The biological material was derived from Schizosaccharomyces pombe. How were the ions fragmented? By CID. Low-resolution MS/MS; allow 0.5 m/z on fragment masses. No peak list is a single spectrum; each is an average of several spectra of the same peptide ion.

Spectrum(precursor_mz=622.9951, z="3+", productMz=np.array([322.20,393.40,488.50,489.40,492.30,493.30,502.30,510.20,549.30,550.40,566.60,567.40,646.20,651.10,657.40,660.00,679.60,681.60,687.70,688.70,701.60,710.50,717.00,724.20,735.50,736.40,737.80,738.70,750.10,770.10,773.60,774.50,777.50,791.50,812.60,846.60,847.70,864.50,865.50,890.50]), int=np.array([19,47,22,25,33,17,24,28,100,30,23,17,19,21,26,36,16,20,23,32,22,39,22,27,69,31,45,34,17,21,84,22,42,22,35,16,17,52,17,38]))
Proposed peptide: VSRDYGVLIEDAGVAFR (99%)
Formula: C83H131N23O26 | Theoretical neutral mass: 1865.9636 Da | From protein: Peroxiredoxin tpx1 (tpx1, O74887) | Organism: Schizosaccharomyces pombe
Annotated peaks:
- y5+, 549.30
- b15++, 773.60
- y7+, 735.50
- y8+, 864.50
- y3+, 393.40
- b14++, 737.80
- b7+, 777.50
- b8+, 890.50
- b12++, 660.00
- y4+, 492.30
- b13++, 688.70
- y7+ isotope, 736.40
- y5+ isotope, 550.40
- y9++, 489.40
- b9++, 502.30
- b12-H2O++, 651.10
- y2+, 322.20
- y8+ isotope, 865.50
- b13-H2O++, 679.60